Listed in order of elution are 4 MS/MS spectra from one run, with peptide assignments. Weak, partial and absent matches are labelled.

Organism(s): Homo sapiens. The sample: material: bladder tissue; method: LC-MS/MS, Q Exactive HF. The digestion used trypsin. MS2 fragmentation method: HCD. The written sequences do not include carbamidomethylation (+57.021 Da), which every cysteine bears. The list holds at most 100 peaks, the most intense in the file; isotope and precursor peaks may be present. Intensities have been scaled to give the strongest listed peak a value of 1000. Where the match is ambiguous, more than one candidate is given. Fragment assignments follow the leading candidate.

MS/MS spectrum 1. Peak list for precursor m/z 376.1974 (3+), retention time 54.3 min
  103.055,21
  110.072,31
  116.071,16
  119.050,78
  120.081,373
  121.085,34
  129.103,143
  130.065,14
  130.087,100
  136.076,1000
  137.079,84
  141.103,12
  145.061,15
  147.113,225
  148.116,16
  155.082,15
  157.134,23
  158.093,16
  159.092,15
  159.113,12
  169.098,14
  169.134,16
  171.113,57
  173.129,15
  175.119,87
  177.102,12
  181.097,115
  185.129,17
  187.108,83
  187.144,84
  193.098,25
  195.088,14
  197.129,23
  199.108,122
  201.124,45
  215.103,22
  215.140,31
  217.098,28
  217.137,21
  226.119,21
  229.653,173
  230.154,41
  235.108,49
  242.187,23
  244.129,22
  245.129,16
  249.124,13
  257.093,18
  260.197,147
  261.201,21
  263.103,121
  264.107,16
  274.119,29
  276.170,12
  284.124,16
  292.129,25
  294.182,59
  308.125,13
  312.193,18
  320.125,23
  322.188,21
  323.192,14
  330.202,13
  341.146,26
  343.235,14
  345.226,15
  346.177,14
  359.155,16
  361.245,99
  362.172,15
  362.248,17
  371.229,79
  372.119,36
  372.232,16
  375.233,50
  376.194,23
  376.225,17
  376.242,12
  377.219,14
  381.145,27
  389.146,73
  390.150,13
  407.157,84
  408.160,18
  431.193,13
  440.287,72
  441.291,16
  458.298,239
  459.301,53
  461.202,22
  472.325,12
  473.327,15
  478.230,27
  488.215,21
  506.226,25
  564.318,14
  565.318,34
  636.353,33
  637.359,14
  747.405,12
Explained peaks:
  147.113 y(1)
  260.197 y(2)
  361.245 y(3)
  458.298 y(4)
  229.653 y(4)(2+)
  263.103 b(2)
  362.172 b(3)
  506.226 b(5)
  129.103 y(1)-18
  130.087 y(1)-17
  242.187 y(2)-18
  343.235 y(3)-18
  440.287 y(4)-18
  747.405 y(7)-18
  431.193 b(4)-18
  488.215 b(5)-18
  235.108 a(2)
  478.230 a(5)
  145.061 SG internal
  159.113 VS-28 internal
  169.098 VS-18 internal
  171.113 PT-28 internal
  181.097 PT-18 internal
  187.108 VS internal
  187.144 TL-28 internal
  197.129 TL-18 internal
  199.108 PT internal
  215.103 DV internal
  215.140 TL internal
  226.119 VSG-18 internal
  244.129 VSG internal
  294.182 PTL-18 internal
  308.125 SGY internal
  312.193 PTL internal
  359.155 DVSG internal
  120.081 imm(F)
  136.076 imm(Y)
  121.085 imm(F) iso1
  137.079 imm(Y) iso1
  148.116 y(1) iso1
  230.154 y(4)(2+) iso1
  261.201 y(2) iso1
  264.107 b(2) iso1
  362.248 y(3) iso1
  441.291 y(4)-18 iso1
  459.301 y(4) iso1
Rank 1: FDVSGYPTLK, 50%; FDVSGYPTIK, 50%

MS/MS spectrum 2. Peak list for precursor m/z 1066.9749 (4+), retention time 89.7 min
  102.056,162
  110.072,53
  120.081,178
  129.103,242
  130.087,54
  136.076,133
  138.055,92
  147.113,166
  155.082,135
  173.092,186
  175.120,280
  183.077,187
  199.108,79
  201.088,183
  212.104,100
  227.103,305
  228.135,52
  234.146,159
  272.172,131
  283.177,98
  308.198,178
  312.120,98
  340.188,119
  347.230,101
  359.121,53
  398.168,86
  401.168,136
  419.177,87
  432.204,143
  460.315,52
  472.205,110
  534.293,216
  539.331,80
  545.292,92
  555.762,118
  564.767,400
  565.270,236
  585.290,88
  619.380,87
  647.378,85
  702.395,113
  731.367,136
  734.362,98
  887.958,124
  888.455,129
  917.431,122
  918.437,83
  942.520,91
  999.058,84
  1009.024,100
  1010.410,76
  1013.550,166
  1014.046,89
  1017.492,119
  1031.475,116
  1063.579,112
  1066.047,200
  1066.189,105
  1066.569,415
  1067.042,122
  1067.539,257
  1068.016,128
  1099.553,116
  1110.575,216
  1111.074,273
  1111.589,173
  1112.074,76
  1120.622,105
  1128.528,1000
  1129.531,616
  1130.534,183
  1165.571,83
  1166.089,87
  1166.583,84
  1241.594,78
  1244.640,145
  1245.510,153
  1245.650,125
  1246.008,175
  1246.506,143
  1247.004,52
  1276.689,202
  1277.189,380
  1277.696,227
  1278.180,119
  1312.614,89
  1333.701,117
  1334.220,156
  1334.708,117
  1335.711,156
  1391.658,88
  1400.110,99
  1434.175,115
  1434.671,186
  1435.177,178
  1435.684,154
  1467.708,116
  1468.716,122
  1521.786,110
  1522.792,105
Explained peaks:
  175.120 y(1)
  272.172 y(2)
  432.204 y(3)
  545.292 y(4)
  731.367 y(5)
  917.431 y(7)
  1031.475 y(8)
  1128.528 y(9)
  564.767 y(9)(2+)
  1467.708 y(12)
  734.362 y(12)(2+)
  887.958 y(15)(2+)
  359.121 b(4)
  472.205 b(5)
  585.290 b(6)
  1245.510 b(21)(2+)
  555.762 y(9)-18(2+)
  1391.658 y(23)-17(2+)
  308.198 PPL internal
  340.188 LPE internal
  398.168 PNGE internal
  534.293 PPLPE internal
  647.378 PPLPEI internal
  102.056 imm(E)
  110.072 imm(H)
  136.076 imm(Y)
  565.270 y(9)(2+) iso1
  888.455 y(15)(2+) iso1
  918.437 y(7) iso1
  1129.531 y(9) iso1
  1130.534 y(9) iso2
  1246.008 b(21)(2+) iso1
  1246.506 b(21)(2+) iso2
  1247.004 b(21)(2+) iso3
  1468.716 y(12) iso1
Rank 1: DGGELLCCDTCPSSYHIHCLNPPLPEIPNGEWLCPR as its M+1 isotope, 85%; anything else, 15%
Chemical formula: C182H275N51O58S5 | Share of listed intensity explained: 40% | Order taken from the database: D1-E4, C7-N21, P22-L24, P25-I27, G30-E31

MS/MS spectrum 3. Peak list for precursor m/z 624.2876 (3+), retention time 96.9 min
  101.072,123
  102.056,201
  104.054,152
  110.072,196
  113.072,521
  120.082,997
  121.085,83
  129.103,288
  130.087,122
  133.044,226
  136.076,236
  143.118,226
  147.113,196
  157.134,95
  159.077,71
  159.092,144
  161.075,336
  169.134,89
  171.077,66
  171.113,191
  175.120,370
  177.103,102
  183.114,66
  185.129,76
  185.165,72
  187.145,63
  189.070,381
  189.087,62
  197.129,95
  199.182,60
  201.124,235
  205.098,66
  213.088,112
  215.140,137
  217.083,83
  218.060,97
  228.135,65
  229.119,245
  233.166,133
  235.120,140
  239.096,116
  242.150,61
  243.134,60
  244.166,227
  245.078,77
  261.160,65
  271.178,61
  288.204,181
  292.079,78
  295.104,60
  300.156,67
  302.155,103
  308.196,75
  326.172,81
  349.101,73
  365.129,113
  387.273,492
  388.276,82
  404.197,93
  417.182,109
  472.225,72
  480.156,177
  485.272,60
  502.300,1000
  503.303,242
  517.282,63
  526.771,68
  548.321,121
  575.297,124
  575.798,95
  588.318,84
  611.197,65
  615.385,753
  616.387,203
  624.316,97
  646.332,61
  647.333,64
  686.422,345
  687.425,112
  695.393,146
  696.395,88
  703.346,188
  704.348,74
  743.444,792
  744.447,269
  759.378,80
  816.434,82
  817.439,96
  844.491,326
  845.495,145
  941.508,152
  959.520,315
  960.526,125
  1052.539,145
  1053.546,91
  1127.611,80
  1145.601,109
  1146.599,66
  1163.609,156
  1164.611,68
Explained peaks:
  175.120 y(1)
  288.204 y(2)
  387.273 y(3)
  502.300 y(4)
  615.385 y(5)
  308.196 y(5)(2+)
  686.422 y(6)
  743.444 y(7)
  844.491 y(8)
  959.520 y(9)
  1163.609 y(11)
  189.070 b(2)
  302.155 b(3)
  417.182 b(4)
  271.178 y(2)-17
  485.272 y(4)-17
  941.508 y(9)-18
  1145.601 y(11)-18
  161.075 a(2)
  157.134 AL-28 internal
  159.077 TG internal
  177.103 GF-28 internal
  185.129 AL internal
  189.087 DT-28 internal
  201.124 LD-28 internal
  205.098 GF internal
  217.083 DT internal
  218.060 CG internal
  229.119 LD internal
  242.150 GAL internal
  292.079 MC internal
  300.156 ALD internal
  349.101 MCG internal
  365.129 CGF internal
  480.156 CGFD internal
  104.054 imm(M)
  120.082 imm(F)
  133.044 imm(C(cam))
  121.085 imm(F) iso1
  388.276 y(3) iso1
  503.303 y(4) iso1
  616.387 y(5) iso1
  687.425 y(6) iso1
  744.447 y(7) iso1
  845.495 y(8) iso1
  960.526 y(9) iso1
  1146.599 y(11)-18 iso1
  1164.611 y(11) iso1
Rank 1: GMLDMCGFDTGALDVIR, 99%
Chemical formula: C78H127N21O26S3 | Share of listed intensity explained: 63% | Order taken from the database: G1-M2, M5-C6, G7-F8

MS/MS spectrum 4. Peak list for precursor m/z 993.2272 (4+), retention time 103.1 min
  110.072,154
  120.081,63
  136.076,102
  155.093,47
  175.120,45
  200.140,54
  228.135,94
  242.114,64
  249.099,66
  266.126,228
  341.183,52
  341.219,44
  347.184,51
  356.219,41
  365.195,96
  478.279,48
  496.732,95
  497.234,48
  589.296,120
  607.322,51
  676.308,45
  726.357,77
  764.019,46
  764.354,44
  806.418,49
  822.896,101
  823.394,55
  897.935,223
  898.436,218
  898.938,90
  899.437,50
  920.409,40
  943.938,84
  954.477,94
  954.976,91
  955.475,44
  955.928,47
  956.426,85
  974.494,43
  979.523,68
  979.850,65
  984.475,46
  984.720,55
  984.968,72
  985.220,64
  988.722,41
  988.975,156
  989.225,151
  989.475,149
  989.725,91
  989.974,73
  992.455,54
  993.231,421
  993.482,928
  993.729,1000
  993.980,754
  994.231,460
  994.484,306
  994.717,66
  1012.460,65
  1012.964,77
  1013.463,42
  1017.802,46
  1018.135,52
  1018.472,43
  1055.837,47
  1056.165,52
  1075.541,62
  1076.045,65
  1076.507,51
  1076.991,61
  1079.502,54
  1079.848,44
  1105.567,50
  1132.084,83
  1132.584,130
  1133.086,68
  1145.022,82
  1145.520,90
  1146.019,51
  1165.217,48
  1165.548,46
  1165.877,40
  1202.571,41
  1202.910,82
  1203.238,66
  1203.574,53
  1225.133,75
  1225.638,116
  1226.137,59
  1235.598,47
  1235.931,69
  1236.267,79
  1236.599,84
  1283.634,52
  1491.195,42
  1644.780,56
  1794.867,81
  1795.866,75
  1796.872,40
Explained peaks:
  175.120 y(1)
  589.296 y(5)
  726.357 y(6)
  496.732 y(8)(2+)
  676.308 y(11)(2+)
  920.409 y(16)(2+)
  955.928 y(17)(2+)
  1012.460 y(18)(2+)
  1145.022 y(20)(2+)
  1017.802 y(27)(3+)
  1235.598 y(33)(3+)
  266.126 b(2)
  365.195 b(3)
  478.279 b(4)
  607.322 b(5)
  806.418 b(7)
  1105.567 b(10)
  249.099 b(2)-17
  347.184 b(3)-18
  988.722 precursor-18(4+)
  988.975 precursor-17(4+)
  993.231 precursor(4+)
  200.140 QV-28 internal
  228.135 QV internal
  341.219 QVL internal
  110.072 imm(H)
  136.076 imm(Y)
  497.234 y(8)(2+) iso1
  956.426 y(17)(2+) iso1
  989.225 precursor-17(4+) iso1
  989.475 precursor-17(4+) iso2
  989.725 precursor-17(4+) iso3
  993.482 precursor(4+) iso1
  993.729 precursor(4+) iso2
  993.980 precursor(4+) iso3
  1012.964 y(18)(2+) iso1
  1013.463 y(18)(2+) iso2
  1018.135 y(27)(3+) iso1
  1018.472 y(27)(3+) iso2
  1145.520 y(20)(2+) iso1
  1146.019 y(20)(2+) iso2
  1235.931 y(33)(3+) iso1
  1236.267 y(33)(3+) iso2
  1236.599 y(33)(3+) iso3
Rank 1: HQVLEQALADYAQTIHQLAASSQDMIDHEHPESTR, 99%
Chemical formula: C168H261N51O59S | Share of listed intensity explained: 58% | Order taken from the database: H1-Q2, Q6-A7, A9-D10, Y11-I15, H16-Q17, A20-D24, M25-D27, H28-E29, P31-T34